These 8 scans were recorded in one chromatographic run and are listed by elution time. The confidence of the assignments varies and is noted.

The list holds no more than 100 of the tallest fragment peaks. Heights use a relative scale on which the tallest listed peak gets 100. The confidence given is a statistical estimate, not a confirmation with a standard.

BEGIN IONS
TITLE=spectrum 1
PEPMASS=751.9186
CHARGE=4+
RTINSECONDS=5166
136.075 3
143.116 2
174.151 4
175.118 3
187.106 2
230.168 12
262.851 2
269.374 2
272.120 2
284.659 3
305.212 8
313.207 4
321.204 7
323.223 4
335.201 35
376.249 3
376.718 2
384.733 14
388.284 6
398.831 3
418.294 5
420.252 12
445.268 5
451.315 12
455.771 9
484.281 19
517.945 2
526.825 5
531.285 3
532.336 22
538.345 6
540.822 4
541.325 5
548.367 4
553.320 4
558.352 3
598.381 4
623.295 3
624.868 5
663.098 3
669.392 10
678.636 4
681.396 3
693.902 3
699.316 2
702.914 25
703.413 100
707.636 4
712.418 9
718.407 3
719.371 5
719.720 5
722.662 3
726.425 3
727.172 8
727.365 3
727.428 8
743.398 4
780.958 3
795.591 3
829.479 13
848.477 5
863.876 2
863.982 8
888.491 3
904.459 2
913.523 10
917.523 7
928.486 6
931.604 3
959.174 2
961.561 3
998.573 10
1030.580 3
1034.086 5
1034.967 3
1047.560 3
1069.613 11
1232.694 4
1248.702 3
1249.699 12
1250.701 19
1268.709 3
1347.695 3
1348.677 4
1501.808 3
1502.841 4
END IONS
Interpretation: [+304.2071]-LNHVAAGLVS[+79.9663]PSLK[+304.2071]SDTSSK[+304.2071] isolated at M+1 [0.99]
Theoretical neutral mass: 3002.6623 Da
Intensity explained: 42%
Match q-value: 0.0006
Measured neutral mass: 3003.645 Da (M+1 peak)
Peaks accounted for:
* 305.212 = intact tag
* 335.201 = b3^2
* 384.733 = b4^2
* 418.294 = b1
* 420.252 = b5^2
* 451.315 = y1
* 455.771 = b6^2
* 484.281 = b7^2
* 532.336 = b2
* 538.345 = y2
* 540.822 = b8^2
* 541.325 = b8^2+i
* 553.320 = y10^3
* 624.868 = b10-H3PO4^2
* 669.392 = b3
* 726.425 = y4
* 727.172 = precursor-H3PO4^4
* 727.428 = precursor-H3PO4^4+i
* 780.958 = y9^2
* 829.479 = y10^2
* 863.982 = y11-H3PO4^2
* 904.459 = y11-NH3^2
* 913.523 = y12-H3PO4^2
* 928.486 = y6
* 998.573 = y14-H3PO4^2
* 1034.086 = y15-H3PO4^2
* 1047.560 = y14^2
* 1069.613 = y16-H3PO4^2

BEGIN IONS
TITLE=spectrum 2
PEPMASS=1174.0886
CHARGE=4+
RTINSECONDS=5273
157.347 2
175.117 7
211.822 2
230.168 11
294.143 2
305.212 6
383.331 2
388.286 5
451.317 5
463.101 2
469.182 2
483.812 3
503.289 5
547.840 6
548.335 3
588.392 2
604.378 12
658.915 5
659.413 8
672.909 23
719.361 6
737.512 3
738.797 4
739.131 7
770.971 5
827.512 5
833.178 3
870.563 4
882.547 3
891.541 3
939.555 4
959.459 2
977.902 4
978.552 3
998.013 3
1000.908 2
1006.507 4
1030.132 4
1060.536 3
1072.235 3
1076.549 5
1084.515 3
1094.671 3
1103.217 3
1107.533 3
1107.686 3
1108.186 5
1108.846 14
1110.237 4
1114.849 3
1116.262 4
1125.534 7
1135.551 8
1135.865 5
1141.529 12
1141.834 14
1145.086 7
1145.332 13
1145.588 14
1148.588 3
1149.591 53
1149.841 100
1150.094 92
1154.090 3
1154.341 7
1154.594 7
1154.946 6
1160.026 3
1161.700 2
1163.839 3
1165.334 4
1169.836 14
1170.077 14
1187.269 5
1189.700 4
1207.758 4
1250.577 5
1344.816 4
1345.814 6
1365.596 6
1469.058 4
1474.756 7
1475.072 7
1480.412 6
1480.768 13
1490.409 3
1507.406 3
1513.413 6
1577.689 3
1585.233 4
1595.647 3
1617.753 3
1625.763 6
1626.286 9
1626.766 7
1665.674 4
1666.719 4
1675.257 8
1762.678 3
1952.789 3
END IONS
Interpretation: [+304.2071]-K[+304.2071]TQQLHPVLQK[+304.2071]PSVFGNDS[+79.9663]DDDDETSVSESLQR isolated at M+1 [0.55]; or [+304.2071]-K[+304.2071]TQQLHPVLQK[+304.2071]PS[+79.9663]VFGNDSDDDDETSVSESLQR isolated at M+1 [0.30]; or [+304.2071]-K[+304.2071]TQQLHPVLQK[+304.2071]PSVFGN[+0.9840]DS[+79.9663]DDDDETSVSESLQR [0.10]
Protein: Nuclear speckle splicing regulatory protein 1 (NSRP1, Q9H0G5)
Measured neutral mass: 4692.325 Da (M+1 peak)
Peaks accounted for under the best match:
* 175.117 = y1
* 305.212 = intact tag
* 483.812 = b3^2
* 503.289 = y4
* 547.840 = b4^2
* 604.378 = b5^2
* 672.909 = b6^2
* 719.361 = y6
* 737.512 = b1
* 738.797 = b11^3
* 739.131 = b11^3+i
* 770.971 = b8^2
* 827.512 = b9^2
* 833.178 = b14^3
* 891.541 = b10^2
* 1006.507 = y9
* 1094.671 = b4
* 1107.686 = b11^2
* 1108.186 = b11^2+i
* 1135.551 = y10
* 1207.758 = b5
* 1250.577 = y11
* 1344.816 = b6
* 1345.814 = b6+i
* 1365.596 = y12
* 1595.647 = y14
* 1625.763 = y27-H3PO4^2

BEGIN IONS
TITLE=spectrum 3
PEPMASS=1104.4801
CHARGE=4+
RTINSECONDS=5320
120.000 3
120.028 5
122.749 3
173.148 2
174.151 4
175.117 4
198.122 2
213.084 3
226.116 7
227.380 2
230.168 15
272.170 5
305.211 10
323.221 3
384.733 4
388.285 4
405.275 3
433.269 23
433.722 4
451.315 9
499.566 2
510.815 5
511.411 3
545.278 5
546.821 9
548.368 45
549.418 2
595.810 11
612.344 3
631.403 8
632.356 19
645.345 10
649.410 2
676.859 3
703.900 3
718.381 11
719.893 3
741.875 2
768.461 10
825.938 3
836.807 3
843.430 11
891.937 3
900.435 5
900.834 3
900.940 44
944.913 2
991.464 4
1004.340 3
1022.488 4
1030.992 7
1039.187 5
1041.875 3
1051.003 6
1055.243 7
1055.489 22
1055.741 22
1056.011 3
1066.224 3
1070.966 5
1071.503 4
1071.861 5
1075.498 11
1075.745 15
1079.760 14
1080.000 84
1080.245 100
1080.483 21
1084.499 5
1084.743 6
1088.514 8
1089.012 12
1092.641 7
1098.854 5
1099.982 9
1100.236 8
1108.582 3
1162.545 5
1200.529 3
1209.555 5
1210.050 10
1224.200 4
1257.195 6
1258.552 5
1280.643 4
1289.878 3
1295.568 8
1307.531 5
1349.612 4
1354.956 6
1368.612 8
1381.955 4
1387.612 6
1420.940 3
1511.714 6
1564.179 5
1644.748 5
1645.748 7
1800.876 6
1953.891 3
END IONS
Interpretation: [+304.2071]-QPDAK[+304.2071]DGDSYDPYDFS[+79.9663]DTEEEMPQVHT[+79.9663]PK[+304.2071] isolated at M+1 [0.60]; or [+304.2071]-QPDAK[+304.2071]DGDSYDPYDFSDT[+79.9663]EEEMPQVHT[+79.9663]PK[+304.2071] isolated at M+1 [0.30]; or [+304.2071]-QPDAK[+304.2071]DGDSYDPY[+79.9663]DFSDTEEEMPQVHT[+79.9663]PK[+304.2071] isolated at M+1 [0.10]
Too few site-determining ions to place the modification firmly.
Protein: DNA replication licensing factor MCM3 (MCM3, P25205)
Measured neutral mass: 4413.891 Da (M+1 peak)
Peaks accounted for under the best match:
* 198.122 = internal-PQ-CO
* 213.084 = internal-PD
* 226.116 = internal-PQ
* 305.211 = intact tag
* 384.733 = y4-H3PO4^2
* 405.275 = a1
* 433.269 = b1
* 433.722 = y4^2
* 451.315 = y1
* 546.821 = y7-H3PO4^2
* 548.368 = y2
* 595.810 = y7^2
* 612.344 = y8-H3PO4^2
* 631.403 = y3-H3PO4
* 632.356 = b6^2
* 645.345 = b3
* 676.859 = y9-H3PO4^2
* 718.381 = b8^2
* 768.461 = y4-H3PO4
* 843.430 = b10^2
* 891.937 = b11-H2O^2
* 900.940 = b11^2
* 1022.488 = b13-NH3^2
* 1030.992 = b13^2
* 1070.966 = y15-H3PO4^2
* 1080.000 = b14-NH3^2
* 1088.514 = b14^2
* 1089.012 = b14^2+i
* 1092.641 = y7-H3PO4
* 1099.982 = precursor-NH3^4
* 1100.236 = precursor-NH3^4+i
* 1257.195 = y26^3
* 1258.552 = y18-H3PO4^2
* 1307.531 = y18^2
* 1800.876 = b11

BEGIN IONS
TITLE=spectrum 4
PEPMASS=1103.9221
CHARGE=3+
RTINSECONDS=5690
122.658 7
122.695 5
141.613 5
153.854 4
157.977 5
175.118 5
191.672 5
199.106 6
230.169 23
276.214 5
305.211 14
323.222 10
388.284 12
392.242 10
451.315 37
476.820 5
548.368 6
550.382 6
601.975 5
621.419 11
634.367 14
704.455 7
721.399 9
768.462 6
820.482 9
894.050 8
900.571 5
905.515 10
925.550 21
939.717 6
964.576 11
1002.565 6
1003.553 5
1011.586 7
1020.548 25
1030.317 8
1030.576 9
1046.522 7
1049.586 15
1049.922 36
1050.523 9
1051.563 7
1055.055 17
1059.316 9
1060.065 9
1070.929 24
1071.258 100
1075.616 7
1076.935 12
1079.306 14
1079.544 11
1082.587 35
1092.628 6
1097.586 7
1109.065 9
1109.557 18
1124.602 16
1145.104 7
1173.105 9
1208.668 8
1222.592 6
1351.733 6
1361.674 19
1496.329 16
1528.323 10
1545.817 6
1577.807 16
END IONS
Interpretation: [+304.2071]-SLESLADGGSAS[+79.9663]PIK[+304.2071]DQPVM[+15.9949]AVK[+304.2071] isolated at M+1 [0.80]; or [+304.2071]-SLESLADGGS[+79.9663]ASPIK[+304.2071]DQPVM[+15.9949]AVK[+304.2071] isolated at M+1 [0.20]
Too few site-determining ions to place the modification firmly.
Protein: Fanconi anemia group E protein (FANCE, Q9HB96)
Measured neutral mass: 3308.744 Da (M+1 peak)
Peaks accounted for under the best match:
* 305.211 = intact tag
* 392.242 = b1
* 451.315 = y1
* 550.382 = y2
* 621.419 = y3
* 634.367 = b3
* 704.455 = y4-CH4SO
* 721.399 = b4
* 768.462 = y4
* 820.482 = y9^2
* 900.571 = y6-CH4SO
* 905.515 = b6
* 925.550 = y11^2
* 964.576 = y6
* 1002.565 = b15-H3PO4^2
* 1020.548 = b7
* 1051.563 = b15^2
* 1060.065 = b16-H3PO4^2
* 1070.929 = precursor-H3PO4^3
* 1071.258 = precursor-H3PO4^3+i
* 1075.616 = y7-NH3
* 1092.628 = y7
* 1097.586 = precursor-H2O^3
* 1109.065 = b16^2
* 1109.557 = b16^2+i
* 1145.104 = y16^2
* 1173.105 = b17^2
* 1361.674 = b12-H3PO4

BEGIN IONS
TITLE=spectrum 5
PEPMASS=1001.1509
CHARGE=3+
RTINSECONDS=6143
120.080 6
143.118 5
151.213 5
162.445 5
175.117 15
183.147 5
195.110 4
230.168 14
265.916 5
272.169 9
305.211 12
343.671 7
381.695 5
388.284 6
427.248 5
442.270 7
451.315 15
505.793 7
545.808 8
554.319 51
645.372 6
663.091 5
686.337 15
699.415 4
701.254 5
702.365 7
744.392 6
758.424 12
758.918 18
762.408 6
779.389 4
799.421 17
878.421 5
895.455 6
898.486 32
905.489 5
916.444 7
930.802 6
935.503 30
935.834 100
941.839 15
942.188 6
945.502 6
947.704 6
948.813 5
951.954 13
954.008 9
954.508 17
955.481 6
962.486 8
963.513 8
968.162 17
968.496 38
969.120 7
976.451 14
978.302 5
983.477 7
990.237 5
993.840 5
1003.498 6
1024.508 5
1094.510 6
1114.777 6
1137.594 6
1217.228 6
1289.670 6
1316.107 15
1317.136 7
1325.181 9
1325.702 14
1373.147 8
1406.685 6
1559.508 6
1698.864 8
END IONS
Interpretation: [+304.2071]-HEDLVPPAGS[+79.9663]PELS[+79.9663]PPQPLFRPR isolated at M+1 [0.90]
Theoretical neutral mass: 2999.4632 Da
Intensity explained: 33%
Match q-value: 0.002
Protein: Histone-lysine N-methyltransferase SETD1B (SETD1B, Q9UPS6)
Measured neutral mass: 3000.431 Da (M+1 peak)
Peaks accounted for:
* 120.080 = immonium F
* 175.117 = y1
* 272.169 = y2
* 305.211 = intact tag
* 343.671 = b3^2
* 442.270 = b1
* 505.793 = y8^2
* 545.808 = y9-NH3^2
* 554.319 = y9^2
* 645.372 = y11-H3PO4^2
* 686.337 = b3
* 758.424 = y13-H3PO4^2
* 799.421 = b4
* 898.486 = b5
* 968.162 = precursor-H3PO4^3
* 968.496 = precursor-H3PO4^3+i
* 1289.670 = b10-H3PO4

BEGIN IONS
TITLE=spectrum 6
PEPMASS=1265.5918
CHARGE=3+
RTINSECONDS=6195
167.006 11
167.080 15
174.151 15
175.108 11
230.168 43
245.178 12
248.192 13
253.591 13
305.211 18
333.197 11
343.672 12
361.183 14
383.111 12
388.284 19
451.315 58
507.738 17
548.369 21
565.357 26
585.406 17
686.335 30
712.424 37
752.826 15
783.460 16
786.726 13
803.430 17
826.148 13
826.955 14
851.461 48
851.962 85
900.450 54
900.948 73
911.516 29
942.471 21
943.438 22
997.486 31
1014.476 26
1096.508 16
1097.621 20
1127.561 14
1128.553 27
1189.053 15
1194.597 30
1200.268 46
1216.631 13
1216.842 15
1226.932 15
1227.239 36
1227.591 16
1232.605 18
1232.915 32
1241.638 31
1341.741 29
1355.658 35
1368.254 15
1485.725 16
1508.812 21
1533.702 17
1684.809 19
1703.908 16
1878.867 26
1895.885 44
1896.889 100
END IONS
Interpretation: [+304.2071]-HEDEQALLDQNS[+79.9663]QTPPPS[+79.9663]PFSVQAFNK[+304.2071] isolated at M+2 [0.60]; or [+304.2071]-HEDEQALLDQNSQT[+79.9663]PPPS[+79.9663]PFSVQAFNK[+304.2071] isolated at M+2 [0.35]
Too few site-determining ions to place the modification firmly.
Protein: E3 ubiquitin-protein ligase MYCBP2 (MYCBP2, O75592)
Measured neutral mass: 3793.754 Da (M+2 peak)
Peaks accounted for under the best match:
* 305.211 = intact tag
* 343.672 = b3^2
* 451.315 = y1
* 507.738 = b6^2
* 565.357 = y2
* 686.335 = b3
* 712.424 = y3
* 783.460 = y4
* 851.461 = y13-H3PO4^2
* 851.962 = y13-H3PO4^2+i
* 900.450 = y13^2
* 900.948 = y13^2+i
* 911.516 = y5
* 942.471 = y14-NH3^2
* 943.438 = b5
* 1014.476 = b6
* 1097.621 = y7
* 1127.561 = b7
* 1341.741 = y9
* 1355.658 = b9
* 1684.809 = y12-H2O
* 1895.885 = b14-H3PO4
* 1896.889 = b14-H3PO4+i

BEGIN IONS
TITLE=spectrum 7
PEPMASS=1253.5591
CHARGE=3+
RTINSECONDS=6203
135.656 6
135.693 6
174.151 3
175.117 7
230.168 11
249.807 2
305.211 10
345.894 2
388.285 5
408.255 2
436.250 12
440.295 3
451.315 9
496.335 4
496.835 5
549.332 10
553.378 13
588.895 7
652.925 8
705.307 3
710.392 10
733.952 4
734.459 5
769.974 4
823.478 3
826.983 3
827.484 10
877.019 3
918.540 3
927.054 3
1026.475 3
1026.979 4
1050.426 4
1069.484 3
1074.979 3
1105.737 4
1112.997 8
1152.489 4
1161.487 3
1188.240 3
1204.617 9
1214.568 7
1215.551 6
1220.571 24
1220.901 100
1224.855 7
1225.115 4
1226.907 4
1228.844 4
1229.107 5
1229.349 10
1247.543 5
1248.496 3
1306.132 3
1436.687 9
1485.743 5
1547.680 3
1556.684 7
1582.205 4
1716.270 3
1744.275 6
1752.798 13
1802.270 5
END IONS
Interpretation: [+304.2071]-MLPSLQESMDGDEK[+304.2071]ELES[+79.9663]SEEGGSAEER isolated at M+1 [0.80]; or [+304.2071]-MLPSLQESMDGDEK[+304.2071]ELESS[+79.9663]EEGGSAEER isolated at M+1 [0.05]
Too few site-determining ions to place the modification firmly.
Protein: Protein Njmu-R1 (C17orf75, Q9HAS0)
Measured neutral mass: 3757.655 Da (M+1 peak)
Peaks accounted for under the best match:
* 175.117 = y1
* 305.211 = intact tag
* 408.255 = a1
* 436.250 = b1
* 549.332 = b2
* 705.307 = y7
* 1026.475 = y16-H3PO4^2
* 1026.979 = y16-H3PO4^2+i
* 1050.426 = y10
* 1152.489 = y18-H2O^2
* 1161.487 = y18^2
* 1220.571 = precursor-H3PO4^3
* 1220.901 = precursor-H3PO4^3+i
* 1247.543 = precursor-NH3^3
* 1436.687 = b10

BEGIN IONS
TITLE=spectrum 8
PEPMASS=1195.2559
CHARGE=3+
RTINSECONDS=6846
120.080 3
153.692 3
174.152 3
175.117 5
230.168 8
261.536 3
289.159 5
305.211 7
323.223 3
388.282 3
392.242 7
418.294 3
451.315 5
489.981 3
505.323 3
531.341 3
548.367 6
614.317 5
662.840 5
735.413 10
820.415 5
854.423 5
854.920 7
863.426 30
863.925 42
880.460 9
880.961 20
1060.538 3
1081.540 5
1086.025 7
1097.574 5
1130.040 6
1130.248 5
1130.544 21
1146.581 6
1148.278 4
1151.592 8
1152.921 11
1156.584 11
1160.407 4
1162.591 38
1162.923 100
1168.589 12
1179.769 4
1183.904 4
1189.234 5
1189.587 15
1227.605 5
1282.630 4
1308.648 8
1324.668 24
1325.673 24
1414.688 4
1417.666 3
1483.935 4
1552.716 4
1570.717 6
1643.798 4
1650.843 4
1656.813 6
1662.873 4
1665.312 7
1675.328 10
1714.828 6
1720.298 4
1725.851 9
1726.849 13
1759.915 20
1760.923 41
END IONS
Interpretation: [+304.2071]-SLTEISTDFDRSS[+79.9663]PPLQPPPVNSLTTENR isolated at M+1 [0.85]
Theoretical neutral mass: 3581.7575 Da
Intensity explained: 49%
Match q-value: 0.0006
Protein: Ubiquitin carboxyl-terminal hydrolase CYLD (CYLD, Q9NQC7)
Measured neutral mass: 3582.746 Da (M+1 peak)
Peaks accounted for:
* 120.080 = immonium F
* 175.117 = y1
* 289.159 = y2
* 305.211 = intact tag
* 392.242 = b1
* 505.323 = b2
* 614.317 = y11^2
* 662.840 = y12^2
* 735.413 = b4
* 820.415 = y7
* 863.426 = b13-H3PO4^2
* 863.925 = b13-H3PO4^2+i
* 880.460 = y16^2
* 880.961 = y16^2+i
* 1130.040 = b17^2
* 1130.544 = b17^2+i
* 1151.592 = b8
* 1189.234 = precursor-NH3^3
* 1227.605 = y11
* 1324.668 = y12
* 1325.673 = y12+i
* 1656.813 = b12
* 1662.873 = y15
* 1725.851 = b13-H3PO4
* 1726.849 = b13-H3PO4+i
* 1759.915 = y16
* 1760.923 = y16+i

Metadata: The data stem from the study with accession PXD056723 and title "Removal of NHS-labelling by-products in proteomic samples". The study covers Homo sapiens and Bos taurus. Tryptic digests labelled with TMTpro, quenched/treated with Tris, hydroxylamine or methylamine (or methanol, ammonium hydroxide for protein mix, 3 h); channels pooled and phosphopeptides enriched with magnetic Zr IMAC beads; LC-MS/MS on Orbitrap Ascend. The proteins underwent trypsin digestion. Instrument: Orbitrap Ascend, HCD.